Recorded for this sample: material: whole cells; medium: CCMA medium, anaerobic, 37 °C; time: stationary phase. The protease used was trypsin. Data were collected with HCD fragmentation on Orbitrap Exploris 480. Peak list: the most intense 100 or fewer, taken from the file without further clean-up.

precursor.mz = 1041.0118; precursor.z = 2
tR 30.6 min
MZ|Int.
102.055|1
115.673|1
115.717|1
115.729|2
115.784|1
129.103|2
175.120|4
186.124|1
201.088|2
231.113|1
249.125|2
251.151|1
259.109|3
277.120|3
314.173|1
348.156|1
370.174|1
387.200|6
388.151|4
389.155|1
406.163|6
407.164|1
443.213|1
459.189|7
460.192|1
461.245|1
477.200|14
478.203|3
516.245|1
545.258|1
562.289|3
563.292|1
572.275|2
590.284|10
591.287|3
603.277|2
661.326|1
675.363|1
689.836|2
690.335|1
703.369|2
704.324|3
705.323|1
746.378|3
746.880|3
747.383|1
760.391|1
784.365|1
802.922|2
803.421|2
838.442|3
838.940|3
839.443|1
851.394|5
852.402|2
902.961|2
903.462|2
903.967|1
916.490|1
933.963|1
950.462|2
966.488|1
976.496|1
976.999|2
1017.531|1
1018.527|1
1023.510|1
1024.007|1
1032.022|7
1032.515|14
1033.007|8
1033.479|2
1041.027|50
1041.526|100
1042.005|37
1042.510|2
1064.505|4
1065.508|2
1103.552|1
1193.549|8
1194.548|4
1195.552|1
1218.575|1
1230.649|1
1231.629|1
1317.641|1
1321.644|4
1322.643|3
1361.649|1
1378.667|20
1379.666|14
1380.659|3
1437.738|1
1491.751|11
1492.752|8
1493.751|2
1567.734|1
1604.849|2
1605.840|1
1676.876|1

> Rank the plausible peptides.
1. EFEAIIGKENVFTSEPDR [0.90]

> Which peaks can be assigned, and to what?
[(175.120, "y1"), (387.200, "y3"), (516.245, "y4"), (603.277, "y5"), (704.324, "y6"), (851.394, "y7"), (950.462, "y8"), (1064.505, "y9"), (1193.549, "y10"), (1321.644, "y11"), (661.326, "y11++"), (1378.667, "y12"), (689.836, "y12++"), (1491.751, "y13"), (746.378, "y13++"), (1604.849, "y14"), (802.922, "y14++"), (838.442, "y15++"), (902.961, "y16++"), (976.496, "y17++"), (277.120, "b2"), (406.163, "b3"), (477.200, "b4"), (590.284, "b5"), (703.369, "b6"), (760.391, "b7"), (1017.531, "b9"), (1230.649, "b11"), (370.174, "y3-NH3"), (1361.649, "y12-NH3"), (259.109, "b2-H2O"), (388.151, "b3-H2O"), (459.189, "b4-H2O"), (572.275, "b5-H2O"), (102.055, "a1"), (249.125, "a2"), (562.289, "a5"), (1032.022, "parent-H2O++"), (186.124, "int. GK"), (201.088, "int. EA"), (314.173, "int. EAI"), (348.156, "int. FEA"), (461.245, "int. FEAI"), (389.155, "b3-H2O isotope"), (407.164, "b3 isotope"), (460.192, "b4-H2O isotope"), (478.203, "b4 isotope"), (563.292, "a5 isotope"), (591.287, "b5 isotope"), (690.335, "y12++ isotope"), (705.323, "y6 isotope"), (746.880, "y13++ isotope"), (747.383, "y13++ 2nd isotope"), (803.421, "y14++ isotope"), (838.940, "y15++ isotope"), (839.443, "y15++ 2nd isotope"), (852.402, "y7 isotope"), (903.462, "y16++ isotope"), (903.967, "y16++ 2nd isotope"), (976.999, "y17++ isotope"), (1018.527, "b9 isotope"), (1032.515, "parent-H2O++ isotope"), (1065.508, "y9 isotope"), (1194.548, "y10 isotope"), (1195.552, "y10 2nd isotope"), (1322.643, "y11 isotope"), (1379.666, "y12 isotope"), (1380.659, "y12 2nd isotope"), (1492.752, "y13 isotope"), (1493.751, "y13 2nd isotope"), (1605.840, "y14 isotope")]

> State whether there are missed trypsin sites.
1, on the C-terminal side of K8.

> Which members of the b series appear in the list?
b2, b3, b4, b5, b6, b7, b9 and b11.

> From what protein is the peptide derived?
Glycolate oxidase, subunit GlcD (glcD, Q726S9, Nitratidesulfovibrio vulgaris), residues 9 to 26.

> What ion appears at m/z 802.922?
m/z 802.922 = y14++; the last 14 residues (IIGKENVFTSEPDR), charge 2+.